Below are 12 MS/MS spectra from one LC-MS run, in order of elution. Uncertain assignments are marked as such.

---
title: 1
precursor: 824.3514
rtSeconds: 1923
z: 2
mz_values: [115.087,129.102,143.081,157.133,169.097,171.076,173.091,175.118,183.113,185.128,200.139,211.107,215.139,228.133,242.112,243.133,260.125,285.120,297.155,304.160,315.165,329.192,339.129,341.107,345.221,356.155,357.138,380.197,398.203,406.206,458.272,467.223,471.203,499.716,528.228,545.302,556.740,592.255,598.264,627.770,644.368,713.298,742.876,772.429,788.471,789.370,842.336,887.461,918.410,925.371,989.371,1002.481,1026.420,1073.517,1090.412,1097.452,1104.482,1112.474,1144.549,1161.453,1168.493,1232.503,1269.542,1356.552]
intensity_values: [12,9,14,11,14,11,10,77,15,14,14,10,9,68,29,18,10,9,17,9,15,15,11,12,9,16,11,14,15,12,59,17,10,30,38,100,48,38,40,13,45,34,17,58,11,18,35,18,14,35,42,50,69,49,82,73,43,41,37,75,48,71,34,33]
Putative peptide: LNSTAATM[Oxidation]EDMYER [confident]
Marked peaks: 175.12 [y1], 200.14 [a2], 211.11 [b2-NH3], 228.13 [b2], 242.11 [STA-H2O internal], 260.13 [STA internal], 297.16 [b3-H2O], 304.16 [y2], 315.17 [b3], 398.20 [b4-H2O], 467.22 [y3], 598.26 [y4], 713.30 [y5], 842.34 [y6], 925.37 [y7-CH4SO], 989.37 [y7], 1026.42 [y8-CH4SO], 1090.41 [y8], 1097.45 [y9-CH4SO], 1161.45 [y9], 1168.49 [y10-CH4SO], 1232.50 [y10], 1269.54 [y11-CH4SO]

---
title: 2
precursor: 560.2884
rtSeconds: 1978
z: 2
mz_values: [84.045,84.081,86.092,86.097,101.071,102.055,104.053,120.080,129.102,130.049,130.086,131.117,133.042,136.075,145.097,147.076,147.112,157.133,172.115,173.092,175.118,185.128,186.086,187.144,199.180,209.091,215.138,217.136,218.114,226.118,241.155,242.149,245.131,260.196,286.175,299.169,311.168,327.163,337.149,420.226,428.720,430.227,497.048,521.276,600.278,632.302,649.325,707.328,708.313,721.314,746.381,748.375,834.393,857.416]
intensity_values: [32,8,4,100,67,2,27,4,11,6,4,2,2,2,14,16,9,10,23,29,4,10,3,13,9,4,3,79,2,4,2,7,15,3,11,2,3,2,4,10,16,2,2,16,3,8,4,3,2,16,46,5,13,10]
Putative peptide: MIQPQTC[Carbamidomethyl]LK picked at isotope +1 [confident]
Marked peaks: 84.05 [imm Q-NH3], 84.08 [imm K-NH3], 86.10 [imm L/I], 101.07 [imm Q], 104.05 [imm M], 129.10 [y1-H2O], 130.09 [y1-NH3], 133.04 [imm C(cam)], 147.11 [y1], 217.14 [a2], 226.12 [QP internal], 242.15 [IQ internal], 245.13 [b2], 260.20 [y2], 327.16 [PQT internal], 420.23 [y3], 428.72 [y7-H2O++], 521.28 [y4], 600.28 [PQTC[Carbamidomethyl]L internal], 632.30 [y5-NH3], 649.33 [y5], 746.38 [y6], 857.42 [y7-NH3]

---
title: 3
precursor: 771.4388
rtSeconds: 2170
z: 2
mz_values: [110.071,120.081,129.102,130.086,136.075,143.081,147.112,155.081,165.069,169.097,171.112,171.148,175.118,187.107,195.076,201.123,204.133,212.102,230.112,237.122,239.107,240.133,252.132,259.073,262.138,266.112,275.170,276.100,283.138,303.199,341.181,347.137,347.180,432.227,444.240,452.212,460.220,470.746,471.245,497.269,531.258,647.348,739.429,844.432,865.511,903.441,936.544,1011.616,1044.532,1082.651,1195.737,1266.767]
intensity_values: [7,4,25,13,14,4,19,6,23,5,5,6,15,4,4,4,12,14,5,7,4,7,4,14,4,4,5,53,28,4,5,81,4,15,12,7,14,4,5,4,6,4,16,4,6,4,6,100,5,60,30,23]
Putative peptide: M[Oxidation]QAIAPAAK[Trimethyl]VLQDK [doubtful]
Marked peaks: 129.10 [y1-H2O], 130.09 [y1-NH3], 143.08 [AA internal], 147.11 [y1], 169.10 [AP internal], 212.10 [b2-CH4SO], 240.13 [APA internal], 259.07 [b2-NH3], 262.14 [y2], 276.10 [b2], 283.14 [b3-CH4SO], 347.14 [b3], 432.23 [a4], 460.22 [b4], 531.26 [b5], 1011.62 [y9], 1082.65 [y10], 1195.74 [y11], 1266.77 [y12]

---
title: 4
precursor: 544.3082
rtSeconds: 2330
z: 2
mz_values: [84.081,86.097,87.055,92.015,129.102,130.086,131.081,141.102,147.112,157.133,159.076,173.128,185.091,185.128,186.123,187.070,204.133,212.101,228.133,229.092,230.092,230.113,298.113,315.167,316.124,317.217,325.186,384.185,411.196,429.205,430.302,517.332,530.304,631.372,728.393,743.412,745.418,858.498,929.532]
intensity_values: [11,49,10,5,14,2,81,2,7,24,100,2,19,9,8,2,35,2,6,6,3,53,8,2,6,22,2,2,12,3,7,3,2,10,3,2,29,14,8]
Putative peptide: SAAE[Methyl]KGAAAVAK [doubtful]; SAAEK[Methyl]GAAAVAK [doubtful]
Marked peaks (best match): 84.08 [imm K-NH3], 129.10 [y1-H2O], 130.09 [y1-NH3], 131.08 [a2], 147.11 [y1], 159.08 [b2], 186.12 [KG internal], 212.10 [b3-H2O], 230.11 [b3], 315.17 [b7++], 317.22 [y3], 858.50 [y9], 929.53 [y10]

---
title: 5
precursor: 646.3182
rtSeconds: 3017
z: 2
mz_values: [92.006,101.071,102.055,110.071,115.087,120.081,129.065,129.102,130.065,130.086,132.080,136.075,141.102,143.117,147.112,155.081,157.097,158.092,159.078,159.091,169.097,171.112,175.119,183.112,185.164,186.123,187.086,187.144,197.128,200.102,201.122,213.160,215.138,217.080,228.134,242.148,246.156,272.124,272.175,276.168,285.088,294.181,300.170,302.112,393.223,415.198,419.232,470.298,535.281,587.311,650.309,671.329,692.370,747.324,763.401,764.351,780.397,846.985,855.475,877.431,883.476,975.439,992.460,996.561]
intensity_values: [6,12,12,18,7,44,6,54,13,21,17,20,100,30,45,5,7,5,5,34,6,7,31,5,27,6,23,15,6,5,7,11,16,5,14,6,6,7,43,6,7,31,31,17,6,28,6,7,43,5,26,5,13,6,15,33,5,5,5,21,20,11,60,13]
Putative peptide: LWDLNN[Deamidated]GTTTR [confident]
Marked peaks: 158.09 [y1-NH3], 159.09 [imm W], 175.12 [y1], 272.18 [a2], 276.17 [y2], 300.17 [b2], 415.20 [b3], 535.28 [y5], 650.31 [y6], 747.32 [y7-NH3], 764.35 [y7], 877.43 [y8], 975.44 [y9-NH3], 992.46 [y9]

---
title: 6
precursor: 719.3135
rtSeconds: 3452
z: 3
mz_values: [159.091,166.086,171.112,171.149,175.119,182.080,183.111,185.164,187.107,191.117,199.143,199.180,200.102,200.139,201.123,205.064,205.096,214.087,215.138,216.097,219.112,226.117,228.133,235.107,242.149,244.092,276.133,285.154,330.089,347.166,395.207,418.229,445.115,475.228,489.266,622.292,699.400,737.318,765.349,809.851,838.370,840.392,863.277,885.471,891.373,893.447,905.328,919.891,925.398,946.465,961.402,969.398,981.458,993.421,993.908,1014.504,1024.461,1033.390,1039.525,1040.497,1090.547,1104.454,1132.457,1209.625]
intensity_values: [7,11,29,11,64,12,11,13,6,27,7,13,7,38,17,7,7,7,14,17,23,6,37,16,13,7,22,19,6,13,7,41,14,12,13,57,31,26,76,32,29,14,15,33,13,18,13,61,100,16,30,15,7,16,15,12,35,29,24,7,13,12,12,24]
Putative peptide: GIM[Oxidation]GYTEDQVVSTDFQGDR, carrying a sodium ion in place of a proton (+21.982 Da) at an undetermined site [fairly confident]
Marked peaks: 171.11 [b2], 175.12 [y1], 347.17 [y3], 475.23 [y4], 622.29 [y5], 737.32 [y6], 809.85 [y14++], 838.37 [y7], 891.37 [y15++], 905.33 [b8], 919.89 [y16++], 925.40 [y8], 1024.46 [y9], 1033.39 [b9], 1104.45 [a10], 1132.46 [b10]

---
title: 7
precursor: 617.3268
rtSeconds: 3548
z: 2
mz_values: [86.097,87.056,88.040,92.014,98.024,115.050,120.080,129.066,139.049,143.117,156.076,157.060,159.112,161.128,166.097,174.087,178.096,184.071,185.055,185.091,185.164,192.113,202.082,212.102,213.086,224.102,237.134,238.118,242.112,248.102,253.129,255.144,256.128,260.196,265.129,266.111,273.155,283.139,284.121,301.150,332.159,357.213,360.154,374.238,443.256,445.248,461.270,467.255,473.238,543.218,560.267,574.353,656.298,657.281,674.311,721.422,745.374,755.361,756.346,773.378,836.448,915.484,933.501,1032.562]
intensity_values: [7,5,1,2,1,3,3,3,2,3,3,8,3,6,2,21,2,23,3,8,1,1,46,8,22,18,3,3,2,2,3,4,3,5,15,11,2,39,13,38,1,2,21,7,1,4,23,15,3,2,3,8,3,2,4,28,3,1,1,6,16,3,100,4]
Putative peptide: no peptide assigned

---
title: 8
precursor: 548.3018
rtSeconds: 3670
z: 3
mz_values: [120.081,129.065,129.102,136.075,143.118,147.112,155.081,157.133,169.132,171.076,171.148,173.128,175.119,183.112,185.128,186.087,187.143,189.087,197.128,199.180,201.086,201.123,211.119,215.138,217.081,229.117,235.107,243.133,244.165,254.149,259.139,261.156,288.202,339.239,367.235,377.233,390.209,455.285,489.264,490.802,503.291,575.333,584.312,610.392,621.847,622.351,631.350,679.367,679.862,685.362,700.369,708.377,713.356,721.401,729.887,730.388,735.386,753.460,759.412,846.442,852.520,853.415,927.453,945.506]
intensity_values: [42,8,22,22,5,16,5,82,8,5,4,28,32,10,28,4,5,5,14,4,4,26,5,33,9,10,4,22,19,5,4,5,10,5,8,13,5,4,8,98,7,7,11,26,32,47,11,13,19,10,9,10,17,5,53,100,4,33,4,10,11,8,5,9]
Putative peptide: RLEGQEVDLIDLNK picked at isotope +1 [leaning]
Marked peaks: 129.10 [y1-H2O], 147.11 [y1], 261.16 [y2], 489.26 [y4], 584.31 [b5], 685.36 [a6], 713.36 [b6], 927.45 [b8]

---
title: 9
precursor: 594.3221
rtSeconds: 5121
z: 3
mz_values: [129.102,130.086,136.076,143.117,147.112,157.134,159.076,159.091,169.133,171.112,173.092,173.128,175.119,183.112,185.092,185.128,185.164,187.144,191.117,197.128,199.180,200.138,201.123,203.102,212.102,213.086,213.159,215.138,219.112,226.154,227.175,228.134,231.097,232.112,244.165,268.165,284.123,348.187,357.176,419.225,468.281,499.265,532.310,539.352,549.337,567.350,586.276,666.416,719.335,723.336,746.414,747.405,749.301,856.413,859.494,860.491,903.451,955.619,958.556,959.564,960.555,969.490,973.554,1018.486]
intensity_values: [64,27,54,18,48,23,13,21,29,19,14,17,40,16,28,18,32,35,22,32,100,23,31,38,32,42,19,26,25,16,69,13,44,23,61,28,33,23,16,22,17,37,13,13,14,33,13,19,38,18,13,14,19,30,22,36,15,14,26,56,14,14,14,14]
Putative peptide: VPVASLVPDALSDW[Oxidation]APK [leaning]
Marked peaks: 129.10 [y1-H2O], 130.09 [y1-NH3], 147.11 [y1], 159.09 [imm W], 169.13 [a2], 197.13 [b2], 226.15 [y2-H2O], 244.17 [y2], 268.17 [PVA internal], 284.12 [PDA internal], 468.28 [PVASL internal], 499.27 [y4-H2O], 539.35 [a6], 549.34 [b6-H2O], 567.35 [b6], 666.42 [b7], 719.34 [y6], 860.49 [b9-H2O], 903.45 [y8], 1018.49 [y9]

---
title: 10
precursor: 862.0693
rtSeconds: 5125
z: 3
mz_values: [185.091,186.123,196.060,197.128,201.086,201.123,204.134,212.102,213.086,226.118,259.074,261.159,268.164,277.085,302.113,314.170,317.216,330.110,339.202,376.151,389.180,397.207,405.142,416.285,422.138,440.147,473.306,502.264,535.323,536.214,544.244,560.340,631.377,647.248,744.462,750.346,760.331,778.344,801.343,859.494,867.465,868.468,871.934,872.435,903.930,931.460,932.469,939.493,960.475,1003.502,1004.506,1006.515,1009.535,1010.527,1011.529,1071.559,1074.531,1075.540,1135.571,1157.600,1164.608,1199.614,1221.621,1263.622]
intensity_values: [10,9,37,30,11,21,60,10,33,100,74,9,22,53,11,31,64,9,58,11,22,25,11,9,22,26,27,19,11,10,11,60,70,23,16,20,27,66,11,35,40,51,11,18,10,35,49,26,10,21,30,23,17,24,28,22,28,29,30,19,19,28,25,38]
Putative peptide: EM[Oxidation]YPQLPVAEMGAEM[Dioxidation]DIASGVLGK [leaning]; EM[Oxidation]YPQLPVAEM[Dioxidation]GAEMDIASGVLGK [doubtful]
Marked peaks (best match): 186.12 [y2-H2O], 204.13 [y2], 213.09 [b2-CH4SO], 259.07 [b2-H2O], 268.16 [PVA internal], 277.09 [b2], 317.22 [y3], 339.20 [PQL internal], 376.15 [b3-CH4SO], 389.18 [YPQ internal], 397.21 [PVAE internal], 416.29 [y4], 422.14 [b3-H2O], 440.15 [b3], 473.31 [y5], 502.26 [YPQL internal], 535.32 [PQLPV internal], 536.21 [M[Oxidation]YPQ internal], 560.34 [y6], 631.38 [y7], 647.25 [b5-H2O], 744.46 [y8], 750.35 [a6], 760.33 [b6-H2O], 778.34 [b6], 859.49 [y9], 903.93 [y18++], 960.48 [y19++], 1004.51 [y10-H2O]

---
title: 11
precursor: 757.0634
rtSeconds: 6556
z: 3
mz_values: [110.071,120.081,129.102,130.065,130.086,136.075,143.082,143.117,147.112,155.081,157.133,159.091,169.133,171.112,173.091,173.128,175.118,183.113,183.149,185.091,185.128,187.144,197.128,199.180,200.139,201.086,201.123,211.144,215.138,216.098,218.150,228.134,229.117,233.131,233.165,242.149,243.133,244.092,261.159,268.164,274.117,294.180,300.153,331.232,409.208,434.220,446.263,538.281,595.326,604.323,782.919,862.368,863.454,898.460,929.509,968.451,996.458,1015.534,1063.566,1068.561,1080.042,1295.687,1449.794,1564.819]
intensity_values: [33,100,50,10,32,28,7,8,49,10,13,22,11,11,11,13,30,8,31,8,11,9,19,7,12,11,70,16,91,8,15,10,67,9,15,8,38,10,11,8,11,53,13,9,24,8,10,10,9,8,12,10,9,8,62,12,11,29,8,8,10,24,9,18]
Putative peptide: VELFEDQLPITVGNFVDLAK, carrying a sodium ion in place of a proton (+21.982 Da) at an undetermined site [tentative]
Marked peaks: 120.08 [imm F], 129.10 [y1-H2O], 130.09 [y1-NH3], 147.11 [y1], 200.14 [y2-H2O], 201.12 [a2], 218.15 [y2], 229.12 [b2], 300.15 [DLA internal], 331.23 [y3], 446.26 [y4], 863.45 [y8], 996.46 [b8], 1063.57 [y10]

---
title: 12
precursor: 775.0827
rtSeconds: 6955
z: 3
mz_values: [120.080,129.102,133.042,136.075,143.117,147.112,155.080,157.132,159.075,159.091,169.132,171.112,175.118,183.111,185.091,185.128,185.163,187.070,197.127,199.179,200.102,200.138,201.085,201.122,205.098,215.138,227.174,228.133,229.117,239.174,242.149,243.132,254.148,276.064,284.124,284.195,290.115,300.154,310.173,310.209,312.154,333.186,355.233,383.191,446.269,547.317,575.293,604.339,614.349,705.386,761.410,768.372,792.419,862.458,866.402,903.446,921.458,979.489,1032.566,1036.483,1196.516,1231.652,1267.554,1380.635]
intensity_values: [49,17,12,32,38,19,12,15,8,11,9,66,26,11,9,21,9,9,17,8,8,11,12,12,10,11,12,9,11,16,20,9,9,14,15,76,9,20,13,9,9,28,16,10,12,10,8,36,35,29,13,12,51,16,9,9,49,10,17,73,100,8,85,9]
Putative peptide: none found

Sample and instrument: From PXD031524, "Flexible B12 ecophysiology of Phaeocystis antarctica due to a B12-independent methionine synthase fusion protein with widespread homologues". Organism of origin: Phaeocystis antarctica. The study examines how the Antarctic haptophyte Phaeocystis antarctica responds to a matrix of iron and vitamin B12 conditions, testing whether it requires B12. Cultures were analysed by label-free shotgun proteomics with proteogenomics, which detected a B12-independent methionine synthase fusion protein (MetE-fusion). enzyme=trypsin. Data acquired on Q Exactive.